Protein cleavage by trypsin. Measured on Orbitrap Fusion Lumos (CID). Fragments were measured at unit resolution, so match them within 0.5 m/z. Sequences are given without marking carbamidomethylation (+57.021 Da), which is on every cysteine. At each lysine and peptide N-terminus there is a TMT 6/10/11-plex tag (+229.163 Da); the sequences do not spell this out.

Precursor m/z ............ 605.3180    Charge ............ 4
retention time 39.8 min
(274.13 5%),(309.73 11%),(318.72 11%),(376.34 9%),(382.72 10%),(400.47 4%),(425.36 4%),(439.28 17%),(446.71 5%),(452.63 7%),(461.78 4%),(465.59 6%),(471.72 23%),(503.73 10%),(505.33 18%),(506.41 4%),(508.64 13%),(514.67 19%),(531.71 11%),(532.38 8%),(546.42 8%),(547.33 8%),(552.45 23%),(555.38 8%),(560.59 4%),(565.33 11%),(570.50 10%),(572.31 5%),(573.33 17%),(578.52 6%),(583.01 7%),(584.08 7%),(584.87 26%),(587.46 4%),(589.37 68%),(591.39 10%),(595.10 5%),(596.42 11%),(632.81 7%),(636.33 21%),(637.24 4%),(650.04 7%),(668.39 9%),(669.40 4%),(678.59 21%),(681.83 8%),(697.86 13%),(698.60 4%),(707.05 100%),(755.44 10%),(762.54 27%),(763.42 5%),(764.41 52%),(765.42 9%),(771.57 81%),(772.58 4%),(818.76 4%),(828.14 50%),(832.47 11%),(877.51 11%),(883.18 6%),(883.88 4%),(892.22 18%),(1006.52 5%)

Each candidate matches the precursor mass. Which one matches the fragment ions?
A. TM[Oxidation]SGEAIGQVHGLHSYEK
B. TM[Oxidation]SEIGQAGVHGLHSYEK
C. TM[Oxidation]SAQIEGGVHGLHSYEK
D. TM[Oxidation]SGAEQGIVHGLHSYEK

Selected: C, TM[Oxidation]SAQIEGGVHGLHSYEK. Matched b and y ions per candidate: 18 for A, 19 for B, 29 for C and 19 for D.

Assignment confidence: 99%
What each peak is: {"y(1)": 376.34, "y(11)+++": 471.72, "y(2)": 505.33, "y(2) iso1": 506.41, "y(12)+++": 514.67, "b(3)-H2O": 547.33, "b(3)": 565.33, "b(4)": 636.33, "b(4) iso1": 637.24, "y(9)++": 650.04, "y(3)": 668.39, "y(10)++": 678.59, "y(11)++": 707.05, "y(4)": 755.44, "y(12)-H2O++": 762.54, "b(5)": 764.41, "b(5) iso1": 765.42, "y(12)++": 771.57, "y(13)++": 828.14, "b(14)++": 832.47, "b(6)": 877.51, "y(14)++": 892.22, "b(7)": 1006.52}